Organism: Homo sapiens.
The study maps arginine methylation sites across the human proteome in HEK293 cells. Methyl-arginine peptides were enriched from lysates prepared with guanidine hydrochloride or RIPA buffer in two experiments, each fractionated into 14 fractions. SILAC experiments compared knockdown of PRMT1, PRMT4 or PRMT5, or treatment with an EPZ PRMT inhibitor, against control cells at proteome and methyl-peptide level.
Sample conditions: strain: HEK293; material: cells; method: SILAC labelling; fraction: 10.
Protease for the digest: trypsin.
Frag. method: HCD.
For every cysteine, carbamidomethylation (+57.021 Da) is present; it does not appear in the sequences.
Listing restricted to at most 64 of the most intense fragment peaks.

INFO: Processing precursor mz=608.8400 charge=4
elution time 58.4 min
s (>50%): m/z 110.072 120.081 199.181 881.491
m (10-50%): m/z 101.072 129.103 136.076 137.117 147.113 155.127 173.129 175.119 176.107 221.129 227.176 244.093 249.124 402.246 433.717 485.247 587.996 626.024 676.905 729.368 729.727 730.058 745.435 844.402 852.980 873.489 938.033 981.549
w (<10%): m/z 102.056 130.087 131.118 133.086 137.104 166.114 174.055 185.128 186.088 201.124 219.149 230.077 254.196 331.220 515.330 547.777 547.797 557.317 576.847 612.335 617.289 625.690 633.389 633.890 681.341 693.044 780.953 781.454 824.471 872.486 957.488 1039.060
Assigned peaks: 101.07 = immonium Q, 102.06 = immonium E, 110.07 = immonium H, 166.11 = y_2++, 173.13 = internal-SL-CO, 175.12 = y_1+, 185.13 = internal-IA, 186.09 = internal-AN, 199.18 = a_2+, 201.12 = internal-SL, 227.18 = b_2+, 244.09 = internal-QD, 331.22 = y_2+, 557.32 = y_4+, 576.85 = y_10++, 588.00 = y_17+++, 625.69 = y_18+++, 626.02 = y_18+++ M+1, 633.39 = y_11++, 633.89 = y_11++ M+1, 676.91 = y_12++, 693.04 = y_20+++, 745.44 = y_13++, 780.95 = y_14++, 781.45 = y_14++ M+1, 824.47 = y_15++, 852.98 = y_16++, 872.49 = y_17-H2O++, 881.49 = y_17++, 981.55 = y_19++, 1039.06 = y_20++
Sequences that fit:
- LLQDSLGGSAHSILIANIAPERR via the M+1 peak, probability 60%
- LLQ[Deamidated]DSLGGSAHSILIANIAPERR, probability 30%
From protein: Kinesin-like protein KIF22 (KIF22, Q14807)
Residues: 328-350
Taxon: Homo sapiens
Measured neutral mass: 2431.331 Da (M+1 peak)
Likely also present: RNVDPFHIYFCNLK, charge 3, m/z 608.31; its peaks: 147.11 = y_1+, 485.25 = b_4+, 681.34 = y_5+, 729.37 = b_6+, 844.40 = y_6+, 957.49 = y_7+